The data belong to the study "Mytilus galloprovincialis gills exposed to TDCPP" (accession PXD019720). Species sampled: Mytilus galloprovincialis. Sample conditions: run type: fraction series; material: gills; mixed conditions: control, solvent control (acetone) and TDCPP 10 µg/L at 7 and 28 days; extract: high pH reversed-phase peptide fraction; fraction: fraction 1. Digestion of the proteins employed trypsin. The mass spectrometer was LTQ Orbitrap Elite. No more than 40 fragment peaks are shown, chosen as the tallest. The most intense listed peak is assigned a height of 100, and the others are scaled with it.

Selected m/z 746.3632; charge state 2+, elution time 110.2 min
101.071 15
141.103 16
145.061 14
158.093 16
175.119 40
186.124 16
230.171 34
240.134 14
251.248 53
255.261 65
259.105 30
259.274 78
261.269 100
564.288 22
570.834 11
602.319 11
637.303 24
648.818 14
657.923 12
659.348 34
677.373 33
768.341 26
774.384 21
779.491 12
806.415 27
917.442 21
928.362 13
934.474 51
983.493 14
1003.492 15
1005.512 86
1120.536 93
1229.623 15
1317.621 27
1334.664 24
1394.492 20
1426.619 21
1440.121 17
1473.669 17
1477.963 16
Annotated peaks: y1+ +R at 175.119 | y5+ at 564.288 | y6+ +L at 677.373 | y7+ +E at 806.415 | y8+ +Q at 934.474 | y9+ +A at 1005.512 | y10+ +D at 1120.536 | b2+ +SG at 145.061 | b3+ +N at 259.105 | y1-NH3+ at 158.093 | y8-NH3+ at 917.442 | immonium Q at 101.071
ID: SGNIDAQELGNAFR
How sure: 99%
Modified residues: none; Chemical formula: C62H98N20O23; Calculated mass: 1490.7114 Da; Mass error: +0.3 ppm; Share of listed intensity explained: 38%; Bond coverage: 9 of 13; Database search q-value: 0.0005; Neutral mass: 1490.712 Da